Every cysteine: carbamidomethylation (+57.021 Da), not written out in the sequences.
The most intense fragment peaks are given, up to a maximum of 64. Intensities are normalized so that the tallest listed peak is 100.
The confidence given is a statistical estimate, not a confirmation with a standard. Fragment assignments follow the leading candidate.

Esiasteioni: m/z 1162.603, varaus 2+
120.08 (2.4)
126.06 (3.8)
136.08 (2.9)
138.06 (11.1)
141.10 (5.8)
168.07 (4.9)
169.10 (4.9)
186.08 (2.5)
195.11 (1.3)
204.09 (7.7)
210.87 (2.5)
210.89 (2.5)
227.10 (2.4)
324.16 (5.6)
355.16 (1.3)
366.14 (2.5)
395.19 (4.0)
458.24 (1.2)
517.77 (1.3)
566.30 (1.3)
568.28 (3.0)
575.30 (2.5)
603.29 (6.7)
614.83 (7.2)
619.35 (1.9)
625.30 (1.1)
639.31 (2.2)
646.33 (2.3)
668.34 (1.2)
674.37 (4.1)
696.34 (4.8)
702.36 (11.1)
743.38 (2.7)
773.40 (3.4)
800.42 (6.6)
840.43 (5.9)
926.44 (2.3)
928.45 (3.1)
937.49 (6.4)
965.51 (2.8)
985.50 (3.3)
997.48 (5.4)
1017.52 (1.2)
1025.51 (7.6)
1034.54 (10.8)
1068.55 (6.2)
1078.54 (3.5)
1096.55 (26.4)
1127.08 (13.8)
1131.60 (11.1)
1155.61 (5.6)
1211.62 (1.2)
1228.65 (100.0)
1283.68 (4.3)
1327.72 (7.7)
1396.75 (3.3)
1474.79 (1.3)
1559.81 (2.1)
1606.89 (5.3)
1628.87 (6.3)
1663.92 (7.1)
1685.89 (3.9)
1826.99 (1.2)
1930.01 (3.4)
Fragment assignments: 646.33 y6 | 743.38 y7 +P | 840.43 y8 +P | 937.49 y9 +P | 1034.54 y10 +P | 1131.60 y11 +P | 566.30 y11²⁺ | 1228.65 y12 +P | 614.83 y12²⁺ | 1327.72 y13 +V | 1474.79 y14 +F | 1628.87 y16 +PG | 1685.89 y17 +G | 1930.01 y19 +PF | 965.51 y19²⁺ | 1127.08 y22²⁺ +PPQ(deam) | 169.10 b2 +AP | 395.19 b4 +PQ(deam) | 639.31 b6 +PF | 696.34 b7 +G | 997.48 b10 +PGF | 1096.55 b11 +V | 1017.52 y10-NH3 | 1211.62 y12-NH3 | 141.10 a2 | 668.34 a7 | 1068.55 a11 | 195.11 int(PP) | 227.10 int(PQ(deam)) | 324.16 int(PPQ(deam)) | 568.28 int(PPQ(deam)PF) | 603.29 int(PFGPGF) | 625.30 int(PPQ(deam)PFG) | 120.08 Imm-F | 136.08 Imm-Y
Candidates, best first:
* APPQ(deam)PFGPGFVPPPPPPPYGPGR (prob. 99%)
Molecular formula: C114H158N26O27
Bonds covered: 14 of 22
Protein match: Submaxillary gland androgen-regulated protein 3B (SMR3B, P02814)
Neutral mass: 2323.191 Da
Order not shown by the fragments: P3-Q4, P5-F6, P8-G9, P18-R23

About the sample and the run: In terms of species, the sample is from Homo sapiens. Recorded for this sample: material: stimulated saliva; extract: LysC and trypsin digest; method: nano-LC C18 reversed phase, Q Exactive HF, top12 DDA HCD. How were the ions fragmented? By HCD.